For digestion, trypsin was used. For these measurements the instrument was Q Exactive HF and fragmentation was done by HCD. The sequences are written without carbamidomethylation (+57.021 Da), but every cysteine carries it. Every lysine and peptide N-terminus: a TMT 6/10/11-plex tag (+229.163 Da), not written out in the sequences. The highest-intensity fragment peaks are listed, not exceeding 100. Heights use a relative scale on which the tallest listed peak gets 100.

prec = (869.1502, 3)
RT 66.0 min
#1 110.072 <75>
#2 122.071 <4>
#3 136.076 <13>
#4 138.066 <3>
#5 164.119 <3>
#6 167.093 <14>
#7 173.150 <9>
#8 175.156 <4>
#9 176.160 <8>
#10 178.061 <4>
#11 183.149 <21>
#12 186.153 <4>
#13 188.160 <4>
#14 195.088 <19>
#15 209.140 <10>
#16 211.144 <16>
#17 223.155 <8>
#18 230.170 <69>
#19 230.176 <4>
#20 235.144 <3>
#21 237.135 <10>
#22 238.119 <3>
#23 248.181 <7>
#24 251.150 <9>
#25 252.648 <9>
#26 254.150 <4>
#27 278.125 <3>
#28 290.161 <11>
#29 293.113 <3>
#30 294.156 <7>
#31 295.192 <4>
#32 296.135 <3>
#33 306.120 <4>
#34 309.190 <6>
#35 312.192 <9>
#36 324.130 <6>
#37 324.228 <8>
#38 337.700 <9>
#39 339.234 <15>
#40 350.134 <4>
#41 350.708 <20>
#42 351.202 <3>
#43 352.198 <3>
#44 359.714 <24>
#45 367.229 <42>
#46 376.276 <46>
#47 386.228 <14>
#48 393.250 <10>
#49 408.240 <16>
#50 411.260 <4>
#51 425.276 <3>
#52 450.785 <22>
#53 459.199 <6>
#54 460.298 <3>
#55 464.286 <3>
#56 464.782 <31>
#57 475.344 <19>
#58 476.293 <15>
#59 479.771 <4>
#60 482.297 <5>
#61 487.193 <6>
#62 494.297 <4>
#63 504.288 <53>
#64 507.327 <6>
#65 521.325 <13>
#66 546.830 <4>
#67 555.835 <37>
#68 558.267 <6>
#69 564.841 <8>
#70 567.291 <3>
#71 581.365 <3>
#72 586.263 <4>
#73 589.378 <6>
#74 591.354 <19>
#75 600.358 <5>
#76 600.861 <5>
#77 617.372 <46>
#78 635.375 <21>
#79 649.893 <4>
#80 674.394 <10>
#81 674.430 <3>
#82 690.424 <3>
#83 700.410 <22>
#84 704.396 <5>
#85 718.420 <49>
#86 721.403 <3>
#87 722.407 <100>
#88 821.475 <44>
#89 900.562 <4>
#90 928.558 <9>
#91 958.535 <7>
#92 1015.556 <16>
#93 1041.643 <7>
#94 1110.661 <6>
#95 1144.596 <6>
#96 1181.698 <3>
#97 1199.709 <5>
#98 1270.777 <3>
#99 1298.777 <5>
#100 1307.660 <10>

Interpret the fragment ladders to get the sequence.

For the precursor at m/z 869.1502 in charge state 3+, the neutral mass is 2604.429 Da.

From the C-terminus, the y series, with water plus one proton (19.018) as its origin:
y1 376.276: +357.258 = K(+229.16)
y2 475.344: +99.068 = V
y3 635.375: +160.031 = C(+57.02)
y4 722.407: +87.032 = S
y5 821.475: +99.068 = V
y6 958.535: +137.060 = H
y7 1015.556: +57.021 = G
y8 1144.596: +129.040 = E
y9 1307.660: +163.064 = Y
Remainder from the last y ion to MH+: 1297.78 = a gap, left open

b-ion series, N-terminus onward, starting at 1.007 (a proton):
b1 367.229: +366.222 = H with the terminal +229.16
b2 504.288: +137.059 = H
b3 617.372: +113.084 = L/I
b4 718.420: +101.048 = T
b6 928.558: +210.138 = possibly L/I + P (order not shown)
b7 1041.643: +113.085 = L/I
b9 1199.709: +158.066 = possibly A + S, or G + T (order not shown)
b10 1298.777: +99.068 = V

Putting the steps together: HHLT[210.138]L[158.066]VYEGHVSCVK. This is not a full sequence. L = Leu or Ile.

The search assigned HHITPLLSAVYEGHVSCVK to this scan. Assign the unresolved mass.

PL weighs 210.137, for the gap of 210.138.
SA weighs 158.069, for the gap of 158.066.
The peptide's calculated mass is 2604.425 Da.

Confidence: firm
Matched peaks: 722.407 (y4); 110.072 (imm H); 230.170 (cleaved tag); 504.288 (b2); 718.420 (b4); 617.372 (b3); 376.276 (y1); 821.475 (y5); 367.229 (b1); 555.835 (b8-H2O++); 464.782 (b6++); 359.714 (b4++); 700.410 (b4-H2O); 635.375 (y3); 183.149 (int. PL-CO); 350.708 (b4-H2O++); 195.088 (int. GH); 475.344 (y2); 591.354 (b9-H2O++); 211.144 (int. PL); 408.240 (b5++); 1015.556 (y7); 339.234 (a1); 476.293 (a2); 167.093 (int. GH-CO); 521.325 (b7++); 136.076 (imm Y); 209.140 (int. HV-CO); 1307.660 (y9); 237.135 (int. HV); 312.192 (int. ITP); 928.558 (b6); 252.648 (b2++); 251.150 (int. HI); 564.841 (b8++); 223.155 (int. HI-CO); 324.228 (int. PLL); 958.535 (y6); 294.156 (int. GHV); 1041.643 (b7); 324.130 (int. EGH); 1110.661 (b8-H2O); 309.190 (b3++); 589.378 (a3); 1144.596 (y8); 487.193 (int. YEGH); 600.861 (b9++ M+1); 600.358 (b9++); 482.297 (int. PLLSA); 1298.777 (b10); 1199.709 (b9); 704.396 (y4-H2O); 350.134 (int. YEG); 411.260 (int. PLLS); 649.893 (b10++); 900.562 (a6); 479.771 (y6++); 306.120 (int. EGH-H2O); 581.365 (int. PLLSAV); 1181.698 (b9-H2O); 690.424 (a4); 293.113 (int. YE); 425.276 (int. ITPL); 352.198 (int. HIT); 1270.777 (a10)